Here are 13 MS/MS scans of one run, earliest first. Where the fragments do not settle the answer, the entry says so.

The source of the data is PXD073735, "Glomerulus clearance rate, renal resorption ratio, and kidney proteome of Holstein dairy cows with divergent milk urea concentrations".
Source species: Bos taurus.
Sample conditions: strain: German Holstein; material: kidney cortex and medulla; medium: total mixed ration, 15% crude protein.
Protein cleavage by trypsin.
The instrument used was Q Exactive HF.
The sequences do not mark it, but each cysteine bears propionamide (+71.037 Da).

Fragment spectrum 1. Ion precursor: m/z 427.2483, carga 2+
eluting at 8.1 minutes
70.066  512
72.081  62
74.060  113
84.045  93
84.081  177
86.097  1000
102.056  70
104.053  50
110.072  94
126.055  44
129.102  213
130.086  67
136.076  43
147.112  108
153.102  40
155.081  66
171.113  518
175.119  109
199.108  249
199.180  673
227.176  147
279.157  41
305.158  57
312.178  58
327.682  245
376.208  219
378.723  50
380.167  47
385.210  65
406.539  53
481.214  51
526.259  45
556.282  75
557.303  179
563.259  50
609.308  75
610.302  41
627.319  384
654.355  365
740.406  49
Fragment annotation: y1 (147.11), y5 (556.28), y6 (627.32), y7 (740.41), b2 (227.18), y1-H2O (129.10), y1-NH3 (130.09), y6-H2O (609.31), y6-H2O^2 (305.16), a2 (199.18), internal ANGH (380.17), T immonium (74.06), K-NH3 immonium (84.08), L/I immonium (86.10), H immonium (110.07)
Call: LIANGHTK, probability 0.80

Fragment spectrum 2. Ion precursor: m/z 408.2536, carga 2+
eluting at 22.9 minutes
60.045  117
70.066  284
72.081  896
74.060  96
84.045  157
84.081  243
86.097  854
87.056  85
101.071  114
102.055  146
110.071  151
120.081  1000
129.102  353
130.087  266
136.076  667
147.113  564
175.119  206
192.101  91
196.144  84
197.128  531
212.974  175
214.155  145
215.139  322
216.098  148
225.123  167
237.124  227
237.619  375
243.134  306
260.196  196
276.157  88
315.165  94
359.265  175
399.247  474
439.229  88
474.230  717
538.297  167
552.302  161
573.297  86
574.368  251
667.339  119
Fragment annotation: y1 (147.11), y2 (260.20), y3 (359.27), y1-H2O (129.10), y1-NH3 (130.09), b2-NH3 (225.12), b4-H2O (439.23), b5-H2O (538.30), a1 (101.07), a2 (214.16), parent-H2O^2 (399.25), internal SQV (315.17), S immonium (60.05), V immonium (72.08), Q-NH3 immonium (84.05), K-NH3 immonium (84.08), L/I immonium (86.10)
Call: QISQVLK, probability 0.60

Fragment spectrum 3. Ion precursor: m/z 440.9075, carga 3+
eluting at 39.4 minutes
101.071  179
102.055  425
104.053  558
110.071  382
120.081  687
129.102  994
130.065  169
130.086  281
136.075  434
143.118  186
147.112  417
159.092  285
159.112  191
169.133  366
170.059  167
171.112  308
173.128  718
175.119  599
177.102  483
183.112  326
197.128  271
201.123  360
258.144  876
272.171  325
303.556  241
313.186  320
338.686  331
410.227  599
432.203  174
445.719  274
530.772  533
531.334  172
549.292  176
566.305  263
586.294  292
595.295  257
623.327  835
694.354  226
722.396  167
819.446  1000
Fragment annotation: y1 (147.11), y5 (566.31), y6 (623.33), y7 (722.40), y8 (819.45), y8^2 (410.23), b2 (201.12), y1-H2O (129.10), y1-NH3 (130.09), b2-H2O (183.11), a2 (173.13), internal SLG (258.14), M immonium (104.05), H immonium (110.07)
Call: ISLGMPVGPNAHK, probability 0.98

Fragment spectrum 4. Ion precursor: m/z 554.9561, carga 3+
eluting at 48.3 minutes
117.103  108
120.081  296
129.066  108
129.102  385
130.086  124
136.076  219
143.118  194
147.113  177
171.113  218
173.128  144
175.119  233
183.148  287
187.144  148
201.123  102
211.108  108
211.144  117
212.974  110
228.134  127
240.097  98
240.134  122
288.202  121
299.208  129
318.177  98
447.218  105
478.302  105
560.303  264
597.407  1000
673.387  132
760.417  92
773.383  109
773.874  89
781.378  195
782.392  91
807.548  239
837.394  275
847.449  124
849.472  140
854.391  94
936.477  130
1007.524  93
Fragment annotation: y1 (147.11), y4 (478.30), y14^2 (782.39), b2 (228.13), y1-H2O (129.10), y1-NH3 (130.09), y14-H2O^2 (773.38), y14-NH3^2 (773.87), b2-NH3 (211.11), F immonium (120.08)
Call: VQIEM(ox)AHGTTTLAFK, probability 0.80

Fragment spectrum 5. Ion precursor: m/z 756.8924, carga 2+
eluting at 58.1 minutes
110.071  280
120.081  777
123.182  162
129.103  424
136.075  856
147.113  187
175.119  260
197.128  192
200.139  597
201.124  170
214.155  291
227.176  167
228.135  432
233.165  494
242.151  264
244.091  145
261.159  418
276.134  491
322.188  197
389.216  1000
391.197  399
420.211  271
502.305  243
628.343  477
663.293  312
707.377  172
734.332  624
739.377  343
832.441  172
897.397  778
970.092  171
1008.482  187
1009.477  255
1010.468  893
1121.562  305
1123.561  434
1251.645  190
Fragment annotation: nothing assigned
Call: unidentified

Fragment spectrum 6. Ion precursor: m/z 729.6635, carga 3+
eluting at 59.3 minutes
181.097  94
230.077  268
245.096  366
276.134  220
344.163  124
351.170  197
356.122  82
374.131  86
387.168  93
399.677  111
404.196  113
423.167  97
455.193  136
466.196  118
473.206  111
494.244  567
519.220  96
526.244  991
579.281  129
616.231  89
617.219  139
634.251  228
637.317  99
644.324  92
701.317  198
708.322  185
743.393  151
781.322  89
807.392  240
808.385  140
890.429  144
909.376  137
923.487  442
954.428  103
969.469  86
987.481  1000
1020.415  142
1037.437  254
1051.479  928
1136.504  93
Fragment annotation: nothing assigned
Call: no reliable match

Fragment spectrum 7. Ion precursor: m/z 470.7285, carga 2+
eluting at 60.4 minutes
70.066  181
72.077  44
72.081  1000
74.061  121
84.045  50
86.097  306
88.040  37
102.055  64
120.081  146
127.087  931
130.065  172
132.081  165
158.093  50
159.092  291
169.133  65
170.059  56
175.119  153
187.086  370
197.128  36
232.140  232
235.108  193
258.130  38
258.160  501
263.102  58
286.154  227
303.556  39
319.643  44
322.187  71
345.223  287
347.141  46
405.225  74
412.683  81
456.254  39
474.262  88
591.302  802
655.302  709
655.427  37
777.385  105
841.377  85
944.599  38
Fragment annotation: nothing assigned
Call: no confident match

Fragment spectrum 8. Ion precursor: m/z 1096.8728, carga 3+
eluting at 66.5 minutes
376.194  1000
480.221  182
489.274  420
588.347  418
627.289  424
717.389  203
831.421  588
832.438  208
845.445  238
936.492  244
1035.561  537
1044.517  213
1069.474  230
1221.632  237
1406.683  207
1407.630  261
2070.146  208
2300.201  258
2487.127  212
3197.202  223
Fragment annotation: nothing assigned
Call: no reliable match
Seems to contain ions of: LNDHFPLVVWQTGSGTQTNM(ox)NVNEVISNR (3+), giving y3 (376.19), b4 (480.22), y4 (489.27), y5 (588.35), b5 (627.29), y6 (717.39), b8 (936.49), b9 (1035.56)

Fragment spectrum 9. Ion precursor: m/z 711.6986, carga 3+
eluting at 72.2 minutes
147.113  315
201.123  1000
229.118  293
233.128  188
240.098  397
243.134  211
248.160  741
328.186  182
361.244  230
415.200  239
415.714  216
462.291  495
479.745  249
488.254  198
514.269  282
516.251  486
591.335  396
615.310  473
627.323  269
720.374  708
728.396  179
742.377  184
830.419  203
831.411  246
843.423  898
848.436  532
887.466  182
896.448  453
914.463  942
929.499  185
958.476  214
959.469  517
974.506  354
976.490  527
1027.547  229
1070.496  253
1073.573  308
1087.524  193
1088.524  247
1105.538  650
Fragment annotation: nothing assigned
Call: none found

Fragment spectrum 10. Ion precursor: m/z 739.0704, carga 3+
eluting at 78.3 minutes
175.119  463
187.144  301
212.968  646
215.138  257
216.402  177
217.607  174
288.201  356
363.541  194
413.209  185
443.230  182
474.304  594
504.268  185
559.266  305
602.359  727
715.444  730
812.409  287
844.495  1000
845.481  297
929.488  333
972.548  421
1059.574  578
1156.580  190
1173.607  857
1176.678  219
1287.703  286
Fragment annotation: nothing assigned
Call: unidentified

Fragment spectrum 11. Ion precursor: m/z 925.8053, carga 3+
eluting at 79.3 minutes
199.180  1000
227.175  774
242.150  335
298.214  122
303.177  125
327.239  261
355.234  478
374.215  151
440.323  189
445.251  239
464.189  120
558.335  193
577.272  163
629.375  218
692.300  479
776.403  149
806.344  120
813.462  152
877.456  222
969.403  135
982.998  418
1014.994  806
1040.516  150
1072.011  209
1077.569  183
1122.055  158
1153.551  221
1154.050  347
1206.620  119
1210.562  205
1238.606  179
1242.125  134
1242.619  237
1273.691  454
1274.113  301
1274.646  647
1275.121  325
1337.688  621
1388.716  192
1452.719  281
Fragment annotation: y8 (877.46), y9 (1040.52), y22^2 (1275.12), b2 (227.18), b3 (374.22), a2 (199.18)
Call: ILM(ox)NLHNNEAGRRTVYSLADVACK, probability 0.60

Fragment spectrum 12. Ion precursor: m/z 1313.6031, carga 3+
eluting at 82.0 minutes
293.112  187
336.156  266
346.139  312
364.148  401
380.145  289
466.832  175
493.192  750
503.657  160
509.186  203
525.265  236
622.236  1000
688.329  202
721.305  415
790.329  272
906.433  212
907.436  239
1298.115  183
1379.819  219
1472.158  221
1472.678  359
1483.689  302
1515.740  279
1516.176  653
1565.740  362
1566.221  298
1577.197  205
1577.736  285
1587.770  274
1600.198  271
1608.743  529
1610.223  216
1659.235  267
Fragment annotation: nothing assigned
Call: unidentified

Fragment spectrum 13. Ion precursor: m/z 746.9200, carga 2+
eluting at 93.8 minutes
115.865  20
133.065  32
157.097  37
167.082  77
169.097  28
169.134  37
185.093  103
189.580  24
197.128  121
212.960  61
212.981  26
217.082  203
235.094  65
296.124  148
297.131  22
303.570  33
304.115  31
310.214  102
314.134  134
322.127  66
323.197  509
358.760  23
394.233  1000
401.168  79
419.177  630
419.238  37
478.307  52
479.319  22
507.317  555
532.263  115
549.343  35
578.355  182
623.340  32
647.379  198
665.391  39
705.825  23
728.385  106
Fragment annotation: nothing assigned
Call: unidentified